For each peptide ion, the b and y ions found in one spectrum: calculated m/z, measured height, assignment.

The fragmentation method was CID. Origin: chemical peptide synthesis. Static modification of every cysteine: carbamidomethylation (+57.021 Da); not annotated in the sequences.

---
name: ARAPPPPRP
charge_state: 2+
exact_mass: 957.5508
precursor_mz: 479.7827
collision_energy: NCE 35
peakList:
  228.146: 30  # b2
  233.642: 1  # y4(2+)
  247.148: 10  # b5(2+)
  272.172: 5  # y2
  282.169: 14  # y5(2+)
  295.674: 16  # b6(2+)
  299.183: 28  # b3
  330.695: 31  # y6(2+)
  344.200: 5  # b7(2+)
  369.224: 5  # y3
  396.235: 14  # b4
  422.251: 100  # b8(2+)
  466.277: 11  # y4
  493.288: 9  # b5
  563.330: 14  # y5
  660.383: 55  # y6
  687.394: 6  # b7
  731.420: 62  # y7

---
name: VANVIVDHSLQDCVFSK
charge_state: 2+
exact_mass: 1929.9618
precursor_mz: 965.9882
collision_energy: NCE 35
peakList:
  285.156: 10  # b3
  381.213: 40  # y3
  384.224: 27  # b4
  468.251: 1  # b9(2+)
  480.282: 28  # y4
  497.308: 22  # b5
  542.261: 1  # y9(2+)
  588.822: 6  # b11(2+)
  596.377: 10  # b6
  610.790: 7  # y10(2+)
  640.312: 85  # y5
  646.336: 6  # b12(2+)
  668.304: 5  # y11(2+)
  711.404: 11  # b7
  717.838: 13  # y12(2+)
  726.351: 6  # b13(2+)
  755.339: 38  # y6
  774.380: 31  # y13(2+)
  775.885: 9  # b14(2+)
  823.914: 11  # y14(2+)
  848.462: 41  # b8
  849.419: 21  # b15(2+)
  880.935: 37  # y15(2+)
  883.398: 30  # y7
  892.935: 4  # b16(2+)
  916.454: 14  # y16(2+)
  935.495: 36  # b9
  996.482: 29  # y8
  1048.579: 24  # b10
  1083.514: 76  # y9
  1176.637: 34  # b11
  1220.573: 90  # y10
  1291.664: 88  # b12
  1335.600: 100  # y11
  1434.668: 94  # y12
  1451.695: 11  # b13
  1547.752: 35  # y13
  1550.763: 38  # b14
  1646.821: 2  # y14
  1697.832: 26  # b15
  1760.864: 1  # y15
  1784.864: 5  # b16
  1831.901: 1  # y16

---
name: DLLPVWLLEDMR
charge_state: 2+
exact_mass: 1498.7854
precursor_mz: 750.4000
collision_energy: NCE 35
peakList:
  229.118: 9  # b2
  306.159: 8  # y2
  342.202: 12  # b3
  388.702: 2  # y6(2+)
  421.186: 8  # y3
  439.255: 3  # b4
  481.742: 3  # y7(2+)
  531.276: 2  # y8(2+)
  538.324: 15  # b5
  550.229: 11  # y4
  579.802: 70  # y9(2+)
  636.344: 17  # y10(2+)
  663.313: 17  # y5
  692.886: 7  # y11(2+)
  776.397: 7  # y6
  837.487: 11  # b7
  950.571: 14  # b8
  962.476: 27  # y7
  1061.545: 5  # y8
  1079.614: 7  # b9
  1158.598: 100  # y9
  1194.641: 4  # b10
  1271.682: 3  # y10
  1325.681: 3  # b11

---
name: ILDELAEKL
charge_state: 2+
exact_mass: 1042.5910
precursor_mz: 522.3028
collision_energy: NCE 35
peakList:
  227.175: 23  # b2
  260.197: 13  # y2
  342.202: 8  # b3
  389.239: 9  # y3
  409.219: 2  # y7(2+)
  456.755: 46  # b8(2+)
  460.277: 21  # y4
  465.761: 5  # y8(2+)
  471.245: 10  # b4
  573.361: 10  # y5
  584.329: 14  # b5
  655.366: 11  # b6
  702.403: 10  # y6
  784.409: 47  # b7
  817.430: 100  # y7
  912.504: 31  # b8
  930.514: 13  # y8

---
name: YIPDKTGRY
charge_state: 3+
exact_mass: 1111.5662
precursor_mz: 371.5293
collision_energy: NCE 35
peakList:
  182.081: 1  # y1
  198.106: 1  # y3(2+)
  248.629: 1  # y4(2+)
  277.155: 15  # b2
  309.168: 1  # b5(2+)
  312.677: 1  # y5(2+)
  338.182: 1  # y2
  359.692: 1  # b6(2+)
  388.203: 1  # b7(2+)
  395.204: 1  # y3
  418.717: 100  # y7(2+)
  475.259: 1  # y8(2+)
  489.234: 1  # b4
  496.251: 1  # y4
  617.329: 1  # b5
  624.346: 1  # y5
  718.377: 1  # b6
  739.373: 1  # y6
  836.426: 1  # y7

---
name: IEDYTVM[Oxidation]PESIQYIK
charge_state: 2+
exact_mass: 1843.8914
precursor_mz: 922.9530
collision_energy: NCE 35
peakList:
  260.197: 1  # y2
  358.161: 3  # b3
  423.260: 4  # y3
  489.269: 1  # y8(2+)
  521.224: 3  # b4
  551.319: 4  # y4
  562.786: 1  # y9(2+)
  612.321: 1  # y10(2+)
  622.272: 3  # b5
  662.844: 1  # y11(2+)
  664.403: 2  # y5
  721.340: 13  # b6
  744.376: 3  # y12(2+)
  751.435: 6  # y6
  801.890: 3  # y13(2+)
  866.411: 1  # y14(2+)
  868.376: 28  # b7
  880.477: 1  # y7
  977.530: 100  # y8
  1094.471: 2  # b9
  1124.566: 69  # y9
  1181.503: 1  # b10
  1223.634: 14  # y10
  1294.587: 3  # b11
  1324.682: 17  # y11
  1422.646: 4  # b12
  1487.745: 2  # y12
  1585.709: 2  # b13
  1602.772: 2  # y13
  1698.793: 5  # b14

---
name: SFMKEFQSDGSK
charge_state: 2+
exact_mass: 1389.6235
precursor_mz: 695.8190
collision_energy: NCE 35
peakList:
  234.145: 2  # y2
  235.108: 10  # b2
  291.166: 26  # y3
  311.146: 1  # y6(2+)
  366.148: 5  # b3
  406.193: 5  # y4
  449.201: 1  # y8(2+)
  493.225: 24  # y5
  493.226: 24  # b8(2+)
  494.243: 10  # b4
  513.249: 29  # y9(2+)
  578.769: 72  # y10(2+)
  579.250: 72  # b10(2+)
  621.284: 16  # y6
  622.766: 6  # b11(2+)
  623.286: 23  # b5
  652.303: 15  # y11(2+)
  768.352: 57  # y7
  770.354: 13  # b6
  897.395: 100  # y8
  898.413: 44  # b7
  985.445: 3  # b8
  1025.490: 39  # y9
  1100.472: 36  # b9
  1156.530: 21  # y10
  1157.493: 10  # b10
  1244.525: 6  # b11
  1303.599: 1  # y11

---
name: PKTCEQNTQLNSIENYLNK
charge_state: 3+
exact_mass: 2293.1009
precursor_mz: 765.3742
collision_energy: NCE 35
peakList:
  226.155: 8  # b2
  244.120: 5  # b4(2+)
  261.156: 11  # y2
  269.155: 1  # y4(2+)
  308.642: 2  # b5(2+)
  326.177: 3  # y5(2+)
  327.203: 3  # b3
  374.240: 10  # y3
  447.240: 1  # y7(2+)
  480.216: 9  # b8(2+)
  487.233: 5  # b4
  490.756: 7  # y8(2+)
  537.303: 14  # y4
  544.245: 21  # b9(2+)
  547.777: 5  # y9(2+)
  600.788: 36  # b10(2+)
  604.320: 11  # y10(2+)
  616.276: 26  # b5
  651.346: 48  # y5
  657.809: 44  # b11(2+)
  701.325: 29  # b12(2+)
  718.873: 12  # y12(2+)
  744.334: 38  # b6
  775.894: 1  # y13(2+)
  780.389: 100  # y6
  822.388: 18  # b14(2+)
  858.377: 16  # b7
  879.410: 8  # b15(2+)
  893.473: 62  # y7
  959.425: 17  # b8
  960.941: 17  # b16(2+)
  980.505: 64  # y8
  984.460: 3  # y16(2+)
  1034.984: 5  # y17(2+)
  1074.505: 16  # b18(2+)
  1087.484: 19  # b9
  1094.548: 78  # y9
  1099.031: 4  # y18(2+)
  1200.568: 17  # b10
  1207.632: 33  # y10
  1314.611: 3  # b11
  1335.690: 7  # y11
  1401.643: 2  # b12
  1436.738: 1  # y12
  1514.727: 1  # b13

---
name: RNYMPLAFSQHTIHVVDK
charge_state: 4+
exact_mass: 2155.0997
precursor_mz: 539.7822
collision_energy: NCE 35
peakList:
  181.108: 1  # y3(2+)
  199.783: 1  # y5(3+)
  237.478: 1  # y6(3+)
  262.140: 4  # y2
  271.151: 3  # b2
  271.161: 3  # y7(3+)
  283.131: 8  # b4(2+)
  299.171: 2  # y5(2+)
  331.658: 25  # b5(2+)
  359.533: 5  # y9(3+)
  361.208: 3  # y3
  388.200: 8  # b6(2+)
  388.544: 8  # y10(3+)
  406.237: 6  # y7(2+)
  423.718: 16  # b7(2+)
  434.215: 30  # b3
  437.567: 12  # y11(3+)
  449.221: 4  # b11(3+)
  460.277: 25  # y4
  461.246: 25  # y12(3+)
  474.767: 13  # y8(2+)
  497.252: 9  # b8(2+)
  531.291: 100  # y14(3+)
  565.255: 54  # b4
  566.284: 24  # b14(3+)
  582.312: 18  # y10(2+)
  597.336: 8  # y5
  599.307: 4  # b15(3+)
  604.798: 3  # b10(2+)
  629.326: 6  # y16(3+)
  632.330: 11  # b16(3+)
  655.846: 42  # y11(2+)
  662.308: 6  # b5
  667.340: 5  # y17(3+)
  670.672: 19  # b17(3+)
  673.327: 7  # b11(2+)
  691.365: 88  # y12(2+)
  710.420: 6  # y6
  723.851: 10  # b12(2+)
  747.907: 16  # y13(2+)
  775.392: 15  # b6
  780.393: 1  # b13(2+)
  796.433: 56  # y14(2+)
  811.467: 1  # y7
  846.429: 9  # b7
  943.485: 1  # y16(2+)
  948.526: 1  # y8
  993.497: 1  # b8
  1005.504: 1  # b17(2+)
  1076.585: 1  # y9
  1163.617: 1  # y10
  1446.695: 1  # b12

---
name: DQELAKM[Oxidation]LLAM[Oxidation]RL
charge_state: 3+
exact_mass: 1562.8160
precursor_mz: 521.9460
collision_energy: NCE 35
peakList:
  218.123: 1  # y3(2+)
  244.093: 9  # b2
  253.641: 3  # y4(2+)
  288.203: 6  # y2
  310.183: 5  # y5(2+)
  343.179: 4  # b6(2+)
  366.725: 1  # y6(2+)
  373.135: 6  # b3
  435.238: 17  # y3
  440.243: 3  # y7(2+)
  473.239: 29  # b8(2+)
  486.219: 8  # b4
  504.291: 17  # y8(2+)
  506.276: 100  # y4
  529.781: 5  # b9(2+)
  539.809: 17  # y9(2+)
  557.257: 7  # b5
  565.300: 12  # b10(2+)
  596.351: 22  # y10(2+)
  619.360: 22  # y5
  638.817: 3  # b11(2+)
  660.873: 58  # y11(2+)
  685.352: 4  # b6
  716.868: 12  # b12(2+)
  724.902: 1  # y12(2+)
  732.444: 4  # y6
  832.387: 9  # b7
  879.479: 1  # y7
  945.471: 13  # b8
  1058.555: 1  # b9
  1320.738: 1  # y11

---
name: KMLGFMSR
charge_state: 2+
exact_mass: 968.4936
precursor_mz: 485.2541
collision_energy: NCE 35
peakList:
  175.119: 3  # y1
  260.143: 9  # b2
  262.151: 2  # y2
  289.162: 1  # b5(2+)
  299.144: 1  # y5(2+)
  373.227: 7  # b3
  393.191: 7  # y3
  398.198: 1  # b7(2+)
  421.207: 3  # y7(2+)
  430.248: 3  # b4
  540.260: 8  # y4
  577.317: 3  # b5
  597.281: 42  # y5
  708.357: 3  # b6
  710.365: 100  # y6
  795.389: 3  # b7
  841.406: 88  # y7